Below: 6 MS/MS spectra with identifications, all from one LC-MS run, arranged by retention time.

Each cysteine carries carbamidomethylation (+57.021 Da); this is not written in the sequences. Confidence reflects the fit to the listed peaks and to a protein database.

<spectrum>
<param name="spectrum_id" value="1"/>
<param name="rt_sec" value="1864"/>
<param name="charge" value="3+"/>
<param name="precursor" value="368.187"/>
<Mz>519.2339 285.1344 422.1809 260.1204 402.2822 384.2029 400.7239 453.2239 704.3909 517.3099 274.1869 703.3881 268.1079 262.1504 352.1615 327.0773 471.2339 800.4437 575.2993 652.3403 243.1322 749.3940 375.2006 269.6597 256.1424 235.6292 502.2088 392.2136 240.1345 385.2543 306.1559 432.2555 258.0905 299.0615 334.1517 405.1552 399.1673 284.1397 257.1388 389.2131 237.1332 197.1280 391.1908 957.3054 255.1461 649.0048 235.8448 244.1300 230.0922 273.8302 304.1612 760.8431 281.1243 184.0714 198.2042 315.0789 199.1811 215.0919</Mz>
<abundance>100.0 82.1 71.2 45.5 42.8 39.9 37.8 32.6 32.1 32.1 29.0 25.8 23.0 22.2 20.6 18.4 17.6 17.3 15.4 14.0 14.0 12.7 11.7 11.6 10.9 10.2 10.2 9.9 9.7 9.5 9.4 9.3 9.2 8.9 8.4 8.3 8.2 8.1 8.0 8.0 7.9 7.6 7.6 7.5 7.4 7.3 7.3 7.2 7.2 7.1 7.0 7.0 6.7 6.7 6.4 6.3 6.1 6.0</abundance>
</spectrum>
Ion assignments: 237.13 is int. HV | 257.14 is a2 | 258.09 is int. PC | 260.12 is y4^2+ | 262.15 is y2 | 285.13 is b2 | 384.20 is b3 | 405.16 is y3-NH3 | 422.18 is y3 | 453.22 is b4-H2O | 471.23 is b4 | 502.21 is y4-NH3 | 519.23 is y4
Peptide call: FHVSIPCSR - very strong, 99%
Probable co-eluting peptide: GSGVPWDVRK/3 at m/z 367.53, with 402.28 is y3 | 517.31 is y4 | 703.39 is y5 | 800.44 is y6

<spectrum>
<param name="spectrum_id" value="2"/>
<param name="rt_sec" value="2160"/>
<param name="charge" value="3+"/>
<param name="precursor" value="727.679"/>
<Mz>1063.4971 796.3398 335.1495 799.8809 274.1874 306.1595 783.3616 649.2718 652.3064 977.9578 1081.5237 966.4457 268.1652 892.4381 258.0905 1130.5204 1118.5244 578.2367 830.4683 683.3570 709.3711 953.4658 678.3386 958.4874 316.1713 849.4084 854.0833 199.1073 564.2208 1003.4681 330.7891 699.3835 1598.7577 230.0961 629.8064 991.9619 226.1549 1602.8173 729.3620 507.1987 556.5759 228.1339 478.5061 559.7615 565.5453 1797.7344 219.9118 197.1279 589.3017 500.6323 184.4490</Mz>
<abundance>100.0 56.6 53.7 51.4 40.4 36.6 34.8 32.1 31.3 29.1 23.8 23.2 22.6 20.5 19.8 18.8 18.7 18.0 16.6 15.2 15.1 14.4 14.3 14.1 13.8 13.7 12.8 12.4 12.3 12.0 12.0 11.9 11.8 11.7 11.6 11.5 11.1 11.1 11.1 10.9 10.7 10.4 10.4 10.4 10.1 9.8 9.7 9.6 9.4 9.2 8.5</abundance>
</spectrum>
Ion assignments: 199.11 is b2 | 268.17 is a3 | 335.15 is y2 | 507.20 is y4 | 578.24 is y5 | 629.81 is y12-H2O^2+ | 649.27 is y6 | 796.34 is y7 | 966.45 is y9 | 991.96 is y18^2+ | 1063.50 is y10 | 1118.52 is b10
Peptide call: TPPGKYCTNVPGIFAAGDCR - strong, 90%

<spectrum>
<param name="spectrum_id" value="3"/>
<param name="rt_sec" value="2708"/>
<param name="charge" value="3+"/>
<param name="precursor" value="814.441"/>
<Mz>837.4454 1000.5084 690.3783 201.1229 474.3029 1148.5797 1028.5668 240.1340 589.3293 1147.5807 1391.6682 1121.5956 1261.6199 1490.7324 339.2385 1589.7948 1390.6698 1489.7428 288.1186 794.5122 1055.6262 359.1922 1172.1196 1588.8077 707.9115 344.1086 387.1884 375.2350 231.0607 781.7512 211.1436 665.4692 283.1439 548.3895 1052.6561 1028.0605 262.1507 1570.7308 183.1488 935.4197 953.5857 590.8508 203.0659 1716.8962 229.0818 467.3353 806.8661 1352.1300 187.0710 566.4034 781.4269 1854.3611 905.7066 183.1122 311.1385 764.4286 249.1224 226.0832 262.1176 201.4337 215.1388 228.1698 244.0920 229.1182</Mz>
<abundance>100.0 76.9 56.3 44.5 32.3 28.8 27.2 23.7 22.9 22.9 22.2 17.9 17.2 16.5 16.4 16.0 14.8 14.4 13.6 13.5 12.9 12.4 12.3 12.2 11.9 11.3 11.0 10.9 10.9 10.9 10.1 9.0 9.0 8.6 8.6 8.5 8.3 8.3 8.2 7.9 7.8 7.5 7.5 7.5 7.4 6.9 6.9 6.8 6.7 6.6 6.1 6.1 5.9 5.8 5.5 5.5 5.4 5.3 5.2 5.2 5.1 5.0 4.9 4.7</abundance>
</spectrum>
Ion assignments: 183.11 is b2-H2O | 183.15 is int. PL-CO | 187.07 is int. GE | 201.12 is b2 | 211.14 is int. PL | 226.08 is int. EN-H2O | 228.17 is int. KV | 229.12 is int. VE | 240.13 is b3-H2O | 244.09 is int. EN | 249.12 is int. FT | 262.12 is int. NF | 262.15 is y2 | 283.14 is int. FY-CO | 288.12 is int. TGE | 311.14 is int. FY | 339.24 is int. PLK | 359.19 is a4 | 375.24 is y3 | 387.19 is b4 | 467.34 is int. PLKK | 474.30 is y4 | 566.40 is int. PLKKV | 589.33 is y5 | 590.85 is b11^2+ | 665.47 is int. PLKKVV | 690.38 is y6 | 837.45 is y7 | 1000.51 is y8 | 1028.06 is y17^2+ | 1147.58 is y9 | 1148.58 is y9 isotope | 1261.62 is y10 | 1390.67 is y11 | 1391.67 is y11 isotope | 1489.74 is y12 | 1588.81 is y13 | 1716.90 is y14
Peptide call: VTGEPLKKVVENFYFTDVISR - very strong, 99%

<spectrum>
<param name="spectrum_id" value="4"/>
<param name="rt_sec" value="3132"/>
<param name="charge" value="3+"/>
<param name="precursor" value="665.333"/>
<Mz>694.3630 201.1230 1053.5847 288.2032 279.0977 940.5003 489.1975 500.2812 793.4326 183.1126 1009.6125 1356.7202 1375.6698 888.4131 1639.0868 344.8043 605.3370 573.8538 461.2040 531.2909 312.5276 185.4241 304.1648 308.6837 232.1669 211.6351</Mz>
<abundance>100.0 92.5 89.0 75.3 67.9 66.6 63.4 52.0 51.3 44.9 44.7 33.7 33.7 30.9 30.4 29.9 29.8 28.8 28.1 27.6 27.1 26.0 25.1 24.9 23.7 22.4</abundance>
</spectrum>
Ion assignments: 201.12 is a2 | 279.10 is int. YD | 288.20 is y2 | 304.16 is int. FGV | 489.20 is b4-H2O | 500.28 is y4 | 605.34 is y11^2+ | 694.36 is y6 | 793.43 is y7 | 940.50 is y8 | 1053.58 is y9
Peptide call: EVYDMFGVLFVGHPDLR - very strong, 99%

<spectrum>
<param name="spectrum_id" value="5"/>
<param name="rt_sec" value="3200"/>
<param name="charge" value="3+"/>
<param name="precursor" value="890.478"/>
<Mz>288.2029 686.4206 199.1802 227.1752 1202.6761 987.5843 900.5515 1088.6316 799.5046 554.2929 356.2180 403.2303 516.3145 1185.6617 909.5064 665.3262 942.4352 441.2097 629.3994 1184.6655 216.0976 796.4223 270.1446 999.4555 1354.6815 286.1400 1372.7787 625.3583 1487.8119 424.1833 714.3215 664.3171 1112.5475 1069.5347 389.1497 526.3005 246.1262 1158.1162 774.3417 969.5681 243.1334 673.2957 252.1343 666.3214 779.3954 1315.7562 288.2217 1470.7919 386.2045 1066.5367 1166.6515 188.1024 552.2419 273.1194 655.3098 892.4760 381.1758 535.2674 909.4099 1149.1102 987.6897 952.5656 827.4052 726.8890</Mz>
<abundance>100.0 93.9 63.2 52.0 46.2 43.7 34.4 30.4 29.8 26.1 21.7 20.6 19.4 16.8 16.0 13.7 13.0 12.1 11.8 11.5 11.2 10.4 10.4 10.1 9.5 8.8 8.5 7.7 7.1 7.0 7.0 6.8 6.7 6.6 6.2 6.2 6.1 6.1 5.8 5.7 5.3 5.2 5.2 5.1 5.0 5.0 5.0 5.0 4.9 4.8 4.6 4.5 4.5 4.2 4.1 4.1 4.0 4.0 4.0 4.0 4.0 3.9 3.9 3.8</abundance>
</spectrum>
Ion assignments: 188.10 is int. NT-CO | 199.18 is a2 | 216.10 is int. NT | 227.18 is b2 | 243.13 is int. IE | 252.13 is int. PAT-H2O | 270.14 is int. PAT | 273.12 is int. TGN | 286.14 is int. LDG | 288.20 is y2 | 356.22 is b3 | 386.20 is y3-NH3 | 389.15 is int. CLD | 403.23 is y3 | 441.21 is int. PATGN | 516.31 is y4 | 554.29 is int. PATGNI | 625.36 is b6 | 629.40 is y5 | 686.42 is y6 | 779.40 is b8-NH3 | 796.42 is b8 | 799.50 is y7 | 892.48 is b9-NH3 | 900.55 is y8 | 909.51 is b9 | 969.57 is y9-H2O | 987.58 is y9 | 1069.53 is b10 | 1088.63 is y10 | 1184.67 is y11-H2O | 1185.66 is y11-H2O isotope | 1202.68 is y11 | 1315.76 is y12 | 1372.78 is y13 | 1470.79 is y14-NH3 | 1487.81 is y14
Peptide call: IIEPATGNICLDGLNTSTIGLLDLR - very strong, 99%

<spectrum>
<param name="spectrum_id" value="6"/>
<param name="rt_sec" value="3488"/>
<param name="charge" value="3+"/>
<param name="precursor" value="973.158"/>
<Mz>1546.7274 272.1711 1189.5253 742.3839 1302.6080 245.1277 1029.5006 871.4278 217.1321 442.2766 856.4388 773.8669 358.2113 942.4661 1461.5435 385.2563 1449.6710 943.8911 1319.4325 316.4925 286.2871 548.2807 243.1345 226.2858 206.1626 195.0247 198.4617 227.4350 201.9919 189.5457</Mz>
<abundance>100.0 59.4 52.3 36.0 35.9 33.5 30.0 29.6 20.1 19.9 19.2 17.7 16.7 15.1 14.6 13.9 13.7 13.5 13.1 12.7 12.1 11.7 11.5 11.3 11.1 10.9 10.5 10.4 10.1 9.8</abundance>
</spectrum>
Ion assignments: 217.13 is int. PF-CO | 243.13 is int. LE | 245.13 is int. PF | 272.17 is y2 | 358.21 is int. LPF | 385.26 is y3 | 442.28 is y4 | 742.38 is y7 | 773.87 is y14^2+ | 856.44 is b9-H2O | 871.43 is y8 | 942.47 is y9 | 1029.50 is y10 | 1189.53 is y11 | 1302.61 is y12 | 1449.67 is y13 | 1546.73 is y14
Peptide call: VATESSLSVLEAALPFLCSAEGNEGLPR - strong, 90%

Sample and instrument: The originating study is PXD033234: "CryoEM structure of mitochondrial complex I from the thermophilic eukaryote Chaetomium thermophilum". The material is from Thermochaetoides thermophila. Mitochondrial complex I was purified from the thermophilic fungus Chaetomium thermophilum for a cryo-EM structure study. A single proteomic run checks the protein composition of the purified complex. Purified complex I reduced with TCEP, alkylated with IAA, digested on S-Trap, C18 desalted; nanoLC on 50 cm C18 column, 45 min gradient, Orbitrap Fusion Lumos data-dependent HCD. For digestion, trypsin was used. Acquisition: HCD on Orbitrap Fusion Lumos.